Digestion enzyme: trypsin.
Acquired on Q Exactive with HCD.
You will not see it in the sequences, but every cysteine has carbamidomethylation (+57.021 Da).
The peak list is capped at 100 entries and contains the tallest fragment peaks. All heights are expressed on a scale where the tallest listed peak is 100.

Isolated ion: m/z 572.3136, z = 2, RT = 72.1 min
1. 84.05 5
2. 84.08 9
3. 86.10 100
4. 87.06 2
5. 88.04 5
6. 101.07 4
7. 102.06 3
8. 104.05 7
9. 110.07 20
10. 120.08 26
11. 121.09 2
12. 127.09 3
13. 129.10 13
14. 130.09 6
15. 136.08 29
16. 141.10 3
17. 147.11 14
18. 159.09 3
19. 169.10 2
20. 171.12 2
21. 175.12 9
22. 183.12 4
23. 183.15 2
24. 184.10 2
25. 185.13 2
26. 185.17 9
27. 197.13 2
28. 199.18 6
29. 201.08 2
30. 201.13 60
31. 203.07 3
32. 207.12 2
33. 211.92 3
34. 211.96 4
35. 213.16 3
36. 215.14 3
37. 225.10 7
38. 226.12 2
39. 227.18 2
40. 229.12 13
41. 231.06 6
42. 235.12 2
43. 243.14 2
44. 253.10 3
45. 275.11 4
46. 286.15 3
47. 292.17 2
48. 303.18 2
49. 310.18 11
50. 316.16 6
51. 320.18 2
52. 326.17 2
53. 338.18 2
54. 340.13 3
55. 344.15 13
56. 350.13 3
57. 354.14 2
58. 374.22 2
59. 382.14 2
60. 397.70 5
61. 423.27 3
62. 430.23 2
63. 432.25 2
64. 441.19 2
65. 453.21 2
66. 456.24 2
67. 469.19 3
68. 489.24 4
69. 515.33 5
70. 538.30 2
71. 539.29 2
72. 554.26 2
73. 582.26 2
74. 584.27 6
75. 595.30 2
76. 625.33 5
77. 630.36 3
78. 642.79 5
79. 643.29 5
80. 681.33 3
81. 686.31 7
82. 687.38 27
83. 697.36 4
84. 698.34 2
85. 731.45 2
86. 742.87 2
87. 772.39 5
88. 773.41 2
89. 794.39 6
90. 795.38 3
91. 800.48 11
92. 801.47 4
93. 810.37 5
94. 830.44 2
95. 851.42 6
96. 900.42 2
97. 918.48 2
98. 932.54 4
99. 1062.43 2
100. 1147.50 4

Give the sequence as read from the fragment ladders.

The uncharged mass of the precursor at m/z 572.3136 (2+) is 1142.613 Da.

From a start of water plus a proton (19.018), the y ions read from the C-terminal end:
y1 175.12: +156.10 = R
y2 303.18: +128.06 = Q
y4 515.33: +212.15 = maybe L/I + V; order not shown
y5 630.36: +115.03 = D
y6 687.38: +57.02 = G
y7 800.48: +113.10 = L/I
From the last y ion to the intact peptide (MH+): 343.14 = a gap, not read here

Take a proton (1.007) as the start and read the b series from the N-terminus:
b2 231.06: +230.05 = maybe D + D
b3 344.15: +113.09 = L/I

Putting the steps together: (230.05 Da)LLGD(212.15 Da)QR. This is not a full sequence. I and L are not distinguished.

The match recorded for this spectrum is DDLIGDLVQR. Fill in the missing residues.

230.05 = DD (calculated 230.054)
212.15 = LV (calculated 212.152)
Peptide mass: 1142.593 Da (calculated).

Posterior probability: 99%
Fragment assignments:
- 86.10: Imm-L/I
- 687.38: y(6)
- 344.15: b(3)
- 800.48: y(7)
- 175.12: y(1)
- 316.16: a(3)
- 231.06: b(2)
- 84.05: Imm-Q-NH3
- 88.04: a(1)
- 515.33: y(4)
- 101.07: Imm-Q
- 203.07: a(2)
- 630.36: y(5)
- 286.15: y(2)-NH3
- 303.18: y(2)